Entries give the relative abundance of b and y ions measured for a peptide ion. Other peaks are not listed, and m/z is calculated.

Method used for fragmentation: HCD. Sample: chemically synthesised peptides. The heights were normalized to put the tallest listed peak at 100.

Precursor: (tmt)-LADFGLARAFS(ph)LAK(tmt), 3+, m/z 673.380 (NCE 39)
343.254,"31" "b1"
376.276,"38" "y1"
414.291,"13" "b2"
447.313,"39" "y2"
529.318,"100" "b3"
537.319,"38" "b8++"
560.397,"35" "y3"
572.837,"9" "b9++"
671.876,"2" "y10++"
676.387,"10" "b4"
727.395,"2" "y4"
733.408,"26" "b5"
745.410,"6" "y11++"
846.492,"30" "b6"
917.529,"7" "b7"
1291.736,"2" "b10"

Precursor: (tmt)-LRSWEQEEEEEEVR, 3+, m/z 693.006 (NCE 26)
175.119,"18" "y1"
250.181,"2" "b2++"
274.187,"70" "y2"
293.697,"3" "b3++"
386.737,"1" "b4++"
403.230,"9" "y3"
451.258,"17" "b5++"
515.288,"8" "b6++"
532.273,"10" "y4"
579.809,"15" "b7++"
644.330,"15" "b8++"
661.315,"10" "y5"
708.852,"17" "b9++"
773.373,"25" "b10++"
790.358,"10" "y6"
837.894,"34" "b11++"
867.882,"1" "y13++"
902.415,"100" "b12++"
919.400,"9" "y7"
951.950,"11" "b13++"
1048.443,"6" "y8"
1176.501,"5" "y9"

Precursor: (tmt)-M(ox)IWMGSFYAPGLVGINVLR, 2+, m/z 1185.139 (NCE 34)
175.119,"38" "y1"
288.203,"10" "y2"
377.206,"58" "b1"
387.271,"6" "y3"
490.290,"46" "b2"
501.314,"12" "y4"
671.420,"26" "y6"
676.369,"34" "b3"
770.488,"14" "y7"
807.409,"27" "b4"
864.431,"11" "b5"
940.594,"5" "y9"
951.463,"7" "b6"
1037.647,"100" "y10"
1098.531,"12" "b7"
1108.684,"37" "y11"
1261.595,"10" "b8"
1271.747,"29" "y12"
1332.632,"22" "b9"
1418.815,"14" "y13"
1505.848,"10" "y14"
1562.869,"38" "y15"
1693.909,"19" "y16"
1879.989,"9" "y17"
1993.073,"4" "y18"

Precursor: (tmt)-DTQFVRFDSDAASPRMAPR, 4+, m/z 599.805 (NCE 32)
175.119,"7" "y1"
345.197,"7" "b1"
478.758,"100" "y9++"
488.774,"7" "b6++"
574.303,"7" "b3"
579.788,"21" "y11++"
619.822,"14" "b8++"
684.674,"7" "y18+++"
685.337,"7" "b16+++"
710.836,"7" "y13++"
720.852,"43" "b10++"
721.372,"36" "b4"
756.370,"14" "b11++"
791.889,"7" "b12++"

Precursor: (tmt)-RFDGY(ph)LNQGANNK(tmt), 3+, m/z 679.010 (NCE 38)
324.687,"78" "b3++"
353.198,"29" "b4++"
376.276,"69" "y1"
386.271,"15" "b1"
474.713,"100" "b5++"
490.319,"50" "y2"
531.255,"28" "b6++"
588.276,"72" "b7++"
604.362,"76" "y3"
648.367,"29" "b3"
652.305,"44" "b8++"
675.399,"35" "y4"
680.816,"47" "b9++"
705.388,"7" "b4"
716.335,"11" "b10++"
732.420,"77" "y5"
773.356,"11" "b11++"
860.479,"11" "y6"
948.418,"12" "b5"
974.522,"8" "y7"
1061.502,"13" "b6"
1175.545,"20" "b7"

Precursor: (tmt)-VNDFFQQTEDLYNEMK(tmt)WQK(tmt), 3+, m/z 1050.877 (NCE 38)
329.239,"21" "b1"
376.276,"43" "y1"
443.282,"15" "b2"
504.334,"21" "y2"
524.339,"3" "y4++"
558.308,"100" "b3"
589.860,"7" "y5++"
654.381,"3" "y6++"
690.414,"30" "y3"
705.377,"52" "b4"
711.402,"2" "y7++"
792.934,"4" "y8++"
849.476,"6" "y9++"
852.445,"34" "b5"
980.504,"32" "b6"
1022.035,"2" "y12++"
1047.672,"10" "y4"
1108.562,"14" "b7"
1178.712,"7" "y5"
1209.610,"6" "b8"
1307.755,"4" "y6"
1338.653,"4" "b9"
1421.797,"7" "y7"
1453.680,"17" "b10"
1584.861,"5" "y8"
1942.014,"2" "y11"

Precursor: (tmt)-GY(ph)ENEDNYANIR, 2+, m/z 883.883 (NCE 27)
175.119,"43" "y1"
287.192,"7" "b1"
288.203,"14" "y2"
402.246,"13" "y3"
473.283,"13" "y4"
530.221,"7" "b2"
636.346,"11" "y5"
659.264,"13" "b3"
750.389,"100" "y6"
773.307,"9" "b4"
865.416,"19" "y7"
902.349,"18" "b5"
994.459,"4" "y8"
1017.376,"67" "b6"
1108.502,"9" "y9"
1131.419,"10" "b7"
1237.544,"2" "y10"
1294.483,"8" "b8"
1365.520,"9" "b9"
1479.563,"7" "b10"
1480.574,"7" "y11"
1592.647,"9" "b11"

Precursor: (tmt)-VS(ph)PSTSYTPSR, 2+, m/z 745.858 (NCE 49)
175.119,"100" "y1"
262.151,"9" "y2"
329.239,"65" "b1"
359.204,"59" "y3"
460.251,"13" "y4"
496.237,"7" "b2"
623.315,"8" "y5"
710.347,"11" "y6"
811.394,"6" "y7"
898.427,"5" "y8"
995.479,"13" "y9"

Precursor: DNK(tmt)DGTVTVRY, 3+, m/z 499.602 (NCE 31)
182.081,"17" "y1"
230.077,"18" "b2"
294.171,"4" "b3++"
437.251,"14" "y3"
538.298,"100" "y4"
587.335,"15" "b3"
634.364,"16" "y9++"
637.367,"67" "y5"
658.362,"4" "b10++"
702.362,"12" "b4"
738.414,"25" "y6"
759.383,"10" "b5"
795.436,"30" "y7"
860.431,"6" "b6"
910.463,"20" "y8"

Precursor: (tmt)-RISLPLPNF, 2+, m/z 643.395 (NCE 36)
166.086,"4" "y1"
280.129,"31" "y2"
350.239,"11" "b4++"
377.182,"100" "y3"
386.271,"9" "b1"
398.766,"60" "b5++"
455.308,"62" "b6++"
490.266,"4" "y4"
499.355,"2" "b2"
503.834,"16" "b7++"
560.856,"31" "b8++"
586.387,"7" "b3"
699.471,"26" "b4"
796.524,"10" "b5"
909.608,"77" "b6"
1120.704,"2" "b8"